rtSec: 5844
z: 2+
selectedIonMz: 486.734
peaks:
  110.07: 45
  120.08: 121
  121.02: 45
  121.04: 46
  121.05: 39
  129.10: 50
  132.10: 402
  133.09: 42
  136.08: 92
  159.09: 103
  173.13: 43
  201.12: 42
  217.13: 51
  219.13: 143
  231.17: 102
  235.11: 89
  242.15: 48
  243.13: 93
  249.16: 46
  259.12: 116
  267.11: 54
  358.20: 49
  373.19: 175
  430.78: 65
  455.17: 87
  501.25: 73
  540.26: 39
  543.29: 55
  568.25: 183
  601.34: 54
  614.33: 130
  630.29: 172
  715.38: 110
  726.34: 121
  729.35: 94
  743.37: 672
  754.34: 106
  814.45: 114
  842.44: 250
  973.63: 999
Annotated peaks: y1 +L = 132.10; y2 +S = 219.13; b2 +HE = 267.11; b4 +GM = 455.17; b5 +I = 568.25; b6 +W = 754.34; y2-H2O = 201.12; a5 = 540.26; imm H = 110.07; imm W = 159.09
Leading candidate: HEGMIWSL
Estimated confidence: 0.99
Could also be: -
Mods: none
Calculated monoisotopic mass: 971.4535 Da
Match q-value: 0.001
From protein: pre-mRNA 3' end processing protein WDR33 (WDR33, Q9C0J8)
Precursor neutral mass: 971.453 Da
Stretches of unproven order: H1-E2, G3-M4

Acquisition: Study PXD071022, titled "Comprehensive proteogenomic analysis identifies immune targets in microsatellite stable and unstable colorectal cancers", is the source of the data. Species: Homo sapiens. Conditions of this sample: material: primary tumor tissue (large intestine); clinical group: colorectal adenocarcinoma; extract: HLA class I peptides (W6/32 immunoprecipitation). There was no protease digestion in this experiment. Source instrument: Orbitrap Ascend.